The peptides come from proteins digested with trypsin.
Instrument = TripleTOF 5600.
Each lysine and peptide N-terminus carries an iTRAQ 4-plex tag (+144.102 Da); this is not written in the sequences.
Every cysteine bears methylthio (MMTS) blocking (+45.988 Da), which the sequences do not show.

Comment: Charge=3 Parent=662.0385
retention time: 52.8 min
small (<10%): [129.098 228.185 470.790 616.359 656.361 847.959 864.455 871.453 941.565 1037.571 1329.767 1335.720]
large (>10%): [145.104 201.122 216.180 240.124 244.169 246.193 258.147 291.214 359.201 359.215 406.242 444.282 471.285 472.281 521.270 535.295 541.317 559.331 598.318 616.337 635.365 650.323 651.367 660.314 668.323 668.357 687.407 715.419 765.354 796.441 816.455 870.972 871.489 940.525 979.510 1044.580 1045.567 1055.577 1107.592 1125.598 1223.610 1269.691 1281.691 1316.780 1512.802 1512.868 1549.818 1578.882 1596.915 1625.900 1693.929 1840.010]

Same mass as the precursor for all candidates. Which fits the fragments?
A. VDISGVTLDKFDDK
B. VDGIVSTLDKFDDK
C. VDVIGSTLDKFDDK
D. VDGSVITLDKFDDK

Pick A, VDISGVTLDKFDDK.

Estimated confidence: confident, 99%
Peak identities: 201.12 = internal IS, 216.18 = a1, 258.15 = internal ISG, 291.21 = y1, 359.20 = b2, 406.24 = y2, 472.28 = b3, 521.27 = y3, 541.32 = b4-H2O, 559.33 = b4, 616.34 = b5, 650.32 = y4-H2O, 656.36 = prec-NH3^3, 715.42 = b6, 816.46 = b7, 870.97 = y13^2, 940.53 = y5, 1037.57 = y6-H2O, 1044.58 = b9, 1055.58 = y6, 1269.69 = y8, 1316.78 = b10, 1512.80 = y11, 1578.88 = b12, 1625.90 = y12